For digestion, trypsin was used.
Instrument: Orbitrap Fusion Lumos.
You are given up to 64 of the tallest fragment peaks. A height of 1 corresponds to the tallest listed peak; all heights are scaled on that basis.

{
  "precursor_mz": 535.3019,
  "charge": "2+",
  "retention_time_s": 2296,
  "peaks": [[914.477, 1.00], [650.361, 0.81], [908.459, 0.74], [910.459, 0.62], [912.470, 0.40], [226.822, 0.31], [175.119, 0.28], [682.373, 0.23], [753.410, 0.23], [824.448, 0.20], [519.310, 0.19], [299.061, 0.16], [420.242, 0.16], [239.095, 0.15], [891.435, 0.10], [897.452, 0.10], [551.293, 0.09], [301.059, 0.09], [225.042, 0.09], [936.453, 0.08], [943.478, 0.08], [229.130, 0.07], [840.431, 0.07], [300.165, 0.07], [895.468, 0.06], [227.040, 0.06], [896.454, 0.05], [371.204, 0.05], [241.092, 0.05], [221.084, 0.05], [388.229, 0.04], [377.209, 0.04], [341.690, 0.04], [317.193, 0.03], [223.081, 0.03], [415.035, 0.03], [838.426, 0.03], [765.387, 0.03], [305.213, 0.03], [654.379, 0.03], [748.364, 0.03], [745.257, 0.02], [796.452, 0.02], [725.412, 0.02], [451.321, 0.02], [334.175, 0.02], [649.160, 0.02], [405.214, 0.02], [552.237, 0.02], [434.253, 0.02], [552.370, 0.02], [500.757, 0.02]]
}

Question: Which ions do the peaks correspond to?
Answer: 175.119: y1 +R, 317.193: y3 +AA, 388.229: y4 +A, 551.293: y5 +Y, 650.361: y6 +V, 420.242: b1 +[TMTpro]-D, 519.310: b2 +V, 682.373: b3 +Y, 753.410: b4 +A, 824.448: b5 +A, 229.130: y2-NH3, 300.165: y3-NH3, 371.204: y4-NH3, 654.379: a3, 725.412: a4, 796.452: a5, 334.175: internal VYA, 405.214: internal VYAA, 305.213: whole tag

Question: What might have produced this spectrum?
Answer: [TMTpro]-DVYAAAR
Confidence: high
Not ruled out: none close

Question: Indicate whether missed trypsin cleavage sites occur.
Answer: No missed cleavages.